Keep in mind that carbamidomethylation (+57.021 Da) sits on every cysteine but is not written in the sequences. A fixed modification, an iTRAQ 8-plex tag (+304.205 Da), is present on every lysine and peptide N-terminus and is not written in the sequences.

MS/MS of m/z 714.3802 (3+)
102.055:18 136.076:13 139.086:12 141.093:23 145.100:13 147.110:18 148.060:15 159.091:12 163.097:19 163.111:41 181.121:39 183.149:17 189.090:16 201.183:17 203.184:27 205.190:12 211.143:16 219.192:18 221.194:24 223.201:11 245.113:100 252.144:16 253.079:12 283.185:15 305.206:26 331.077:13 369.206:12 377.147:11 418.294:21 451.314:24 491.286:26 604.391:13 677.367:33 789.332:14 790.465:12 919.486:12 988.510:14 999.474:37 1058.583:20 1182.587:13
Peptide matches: {"WWIESVETKEPE": "secure"}
Formula: C85[13C]14H149N21[15N]2O29; Monoisotopic mass: 2140.1302 Da; Bond coverage: 6 of 11; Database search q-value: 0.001; Neutral mass: 2140.119 Da; Order taken from the database: S5-E10
Assignments:
  148.060 y1+ +E
  245.113 y2+ +P
  491.286 b1+ +W
  677.367 b2+ +W
  790.465 b3+ +I
  919.486 b4+ +E
  988.510 b5-H2O+
  102.055 Imm-E
  159.091 Imm-W

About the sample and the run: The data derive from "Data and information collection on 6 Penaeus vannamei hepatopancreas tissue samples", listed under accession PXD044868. The biological material was derived from Penaeus vannamei. Experimental condition: material: hepatopancreas; treatment: white spot syndrome virus infection; time: 12 h post infection. Digestion protease: trypsin. Measured on Q Exactive HF.